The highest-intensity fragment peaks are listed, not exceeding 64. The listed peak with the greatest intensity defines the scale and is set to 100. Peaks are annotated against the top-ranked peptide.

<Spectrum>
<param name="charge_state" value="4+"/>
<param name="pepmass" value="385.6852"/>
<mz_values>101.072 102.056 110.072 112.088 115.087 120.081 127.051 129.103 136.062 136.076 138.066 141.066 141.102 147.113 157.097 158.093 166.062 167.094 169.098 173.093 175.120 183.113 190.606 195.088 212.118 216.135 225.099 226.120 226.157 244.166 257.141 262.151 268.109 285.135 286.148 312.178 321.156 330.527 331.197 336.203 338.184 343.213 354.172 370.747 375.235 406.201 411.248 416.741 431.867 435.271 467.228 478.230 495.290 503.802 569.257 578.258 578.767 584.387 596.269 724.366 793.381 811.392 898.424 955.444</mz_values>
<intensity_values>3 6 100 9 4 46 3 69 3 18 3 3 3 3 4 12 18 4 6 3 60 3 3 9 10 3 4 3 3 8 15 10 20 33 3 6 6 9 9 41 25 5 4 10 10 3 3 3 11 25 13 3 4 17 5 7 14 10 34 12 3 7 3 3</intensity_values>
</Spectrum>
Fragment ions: E immonium (102.06), H immonium (110.07), R-NH3 immonium (112.09), F immonium (120.08), Y immonium (136.08), y1-NH3 (158.09), internal HG-CO (167.09), y1 (175.12), internal HG (195.09), internal SK (216.14), internal FH-CO (257.14), internal FH (285.14), y2-NH3 (321.16), y2 (338.18), y5-NH3++ (354.17), y6++ (406.20), y12+++ (431.87), y3 (467.23), y8++ (478.23), y4-H2O (578.26), y11++ (578.77), y4 (596.27), y5 (724.37), y6-H2O (793.38), y6 (811.39), y7 (898.42), y8 (955.44)
Suggested sequence: VFHGGSGSSKEEYR - 99%
PTMs: none
Formula: C66H98N20O23
Error: +0.2 ppm
Protein match: Fructose-bisphosphate aldolase (fba, P53444)
Residues: 266-279
Organism: Neurospora crassa
Neutral mass: 1538.712 Da
Order not fixed by the main ion series: V1-F2, G4-S6

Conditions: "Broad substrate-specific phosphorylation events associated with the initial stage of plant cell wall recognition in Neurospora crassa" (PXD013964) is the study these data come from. Species sampled: Neurospora crassa. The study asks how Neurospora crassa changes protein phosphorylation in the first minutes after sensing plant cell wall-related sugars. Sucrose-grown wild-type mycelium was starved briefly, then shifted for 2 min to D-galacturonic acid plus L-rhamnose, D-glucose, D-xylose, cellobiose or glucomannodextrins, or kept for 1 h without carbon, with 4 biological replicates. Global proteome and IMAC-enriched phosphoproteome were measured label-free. Protease used: trypsin. Data were collected on Q Exactive.